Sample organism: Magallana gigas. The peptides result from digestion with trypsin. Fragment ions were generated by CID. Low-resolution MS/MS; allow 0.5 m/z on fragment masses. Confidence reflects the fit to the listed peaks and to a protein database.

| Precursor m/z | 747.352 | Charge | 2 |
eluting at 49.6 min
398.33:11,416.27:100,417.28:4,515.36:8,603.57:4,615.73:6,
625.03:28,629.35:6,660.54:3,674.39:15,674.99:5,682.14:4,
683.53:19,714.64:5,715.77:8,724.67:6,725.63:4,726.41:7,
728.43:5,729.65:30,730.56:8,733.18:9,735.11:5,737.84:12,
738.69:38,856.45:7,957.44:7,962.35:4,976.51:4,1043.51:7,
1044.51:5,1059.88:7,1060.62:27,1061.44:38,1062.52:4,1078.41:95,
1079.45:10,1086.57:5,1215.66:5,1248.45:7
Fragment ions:
- 416.27: y4+
- 515.36: y5+ +V
- 629.35: y6+ +N
- 856.45: y8+ +LN
- 957.44: y9+ +T
- 1086.57: y10+ +E
- 1215.66: y11+ +E
- 682.14: y12++ +F
- 1078.41: b9+
- 398.33: y4-H2O+
- 726.41: y7-NH3+
- 733.18: b6-H2O+
- 962.35: b8-NH3+
- 1060.62: b9-H2O+
- 1061.44: b9-NH3+
- 738.69: prec-H2O++
- 417.28: y4+ 13C
- 1062.52: b9-NH3+ 13C
- 1079.45: b9+ 13C
Best candidate: MFEETLNNVPDGK
Assignment confidence: near certain, 99%
Chemical formula: C64H100N16O23S | Theoretical neutral mass: 1492.6868 Da | Matched intensity: 67% | Bond coverage: 8 of 12 | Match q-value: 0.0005 | Order taken from the database: L6-N7, P10-K13